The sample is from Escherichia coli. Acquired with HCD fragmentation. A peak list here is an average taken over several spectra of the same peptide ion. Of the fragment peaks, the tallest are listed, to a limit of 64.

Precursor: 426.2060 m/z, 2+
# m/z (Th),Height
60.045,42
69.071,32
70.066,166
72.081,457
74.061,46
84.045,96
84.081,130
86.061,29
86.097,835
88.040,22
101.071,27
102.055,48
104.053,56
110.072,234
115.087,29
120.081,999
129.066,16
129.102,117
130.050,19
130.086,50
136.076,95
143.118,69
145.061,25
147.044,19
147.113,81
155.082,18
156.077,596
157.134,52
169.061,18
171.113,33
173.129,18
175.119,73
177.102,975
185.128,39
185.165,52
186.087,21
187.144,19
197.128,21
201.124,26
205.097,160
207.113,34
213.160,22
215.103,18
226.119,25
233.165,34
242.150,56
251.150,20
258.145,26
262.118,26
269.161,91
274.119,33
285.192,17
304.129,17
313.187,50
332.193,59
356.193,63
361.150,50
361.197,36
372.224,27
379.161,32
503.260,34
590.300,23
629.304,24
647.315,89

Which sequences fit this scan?
GFGSFSLH
Assignment confidence: secure, 99%

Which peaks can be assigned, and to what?
60.05 → imm. S
86.10 → imm. L/I
110.07 → imm. H
120.08 → imm. F
145.06 → int. GS
156.08 → y1
173.13 → int. SL-CO
177.10 → a2
201.12 → int. SL
205.10 → b2
251.15 → y2-H2O
262.12 → b3
269.16 → y2
356.19 → y3
379.16 → int. GSFS
503.26 → y4
629.30 → y6-H2O
647.32 → y6

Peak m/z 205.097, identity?
The ion b2 accounts for m/z 205.097: the first 2 residues (GF), charge 1+.